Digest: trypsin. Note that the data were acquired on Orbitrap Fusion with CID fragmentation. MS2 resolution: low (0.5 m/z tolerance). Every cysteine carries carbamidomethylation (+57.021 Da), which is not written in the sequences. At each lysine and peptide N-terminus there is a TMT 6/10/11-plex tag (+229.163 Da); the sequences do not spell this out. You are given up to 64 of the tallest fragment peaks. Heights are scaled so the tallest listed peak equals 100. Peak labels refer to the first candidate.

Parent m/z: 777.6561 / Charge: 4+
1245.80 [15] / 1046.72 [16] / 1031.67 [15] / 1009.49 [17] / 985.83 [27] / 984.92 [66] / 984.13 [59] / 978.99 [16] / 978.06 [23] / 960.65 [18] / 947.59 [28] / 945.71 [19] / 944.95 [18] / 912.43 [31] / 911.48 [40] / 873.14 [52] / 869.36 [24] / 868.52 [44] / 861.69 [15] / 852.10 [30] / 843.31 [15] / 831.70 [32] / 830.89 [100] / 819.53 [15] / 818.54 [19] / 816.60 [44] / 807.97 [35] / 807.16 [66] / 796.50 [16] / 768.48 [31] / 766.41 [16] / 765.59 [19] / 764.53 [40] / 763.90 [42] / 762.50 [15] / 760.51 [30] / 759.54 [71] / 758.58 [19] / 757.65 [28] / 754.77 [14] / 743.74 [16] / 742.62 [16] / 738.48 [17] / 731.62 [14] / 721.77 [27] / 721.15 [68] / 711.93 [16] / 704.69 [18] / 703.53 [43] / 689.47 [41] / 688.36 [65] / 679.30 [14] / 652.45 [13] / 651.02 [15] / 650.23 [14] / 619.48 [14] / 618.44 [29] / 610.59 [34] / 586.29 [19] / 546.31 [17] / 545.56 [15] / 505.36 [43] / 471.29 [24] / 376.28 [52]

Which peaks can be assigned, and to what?
376.28 y1
505.36 y2
610.59 b8²⁺
618.44 y3
619.48 y3 iso1
688.36 b14³⁺
703.53 b10²⁺
721.15 b15³⁺
796.50 b12²⁺
807.16 b17³⁺
818.54 y5
830.89 b18³⁺
852.10 y11²⁺
868.52 b19³⁺
911.48 b20³⁺
944.95 y13²⁺
947.59 y6
1009.49 y14²⁺
1031.67 b14²⁺
1046.72 y7
1245.80 b18²⁺

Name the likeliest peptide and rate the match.
MREEGEEEGEGEKLVEEALEK (very strong, 99%)

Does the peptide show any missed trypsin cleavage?
Missed sites: 2, after R2 and K13.

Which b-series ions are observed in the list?
b8, b10, b12, b14, b15, b17, b18, b19 and b20.

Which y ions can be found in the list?
y1, y2, y3, y5, y6, y7, y11, y13 and y14.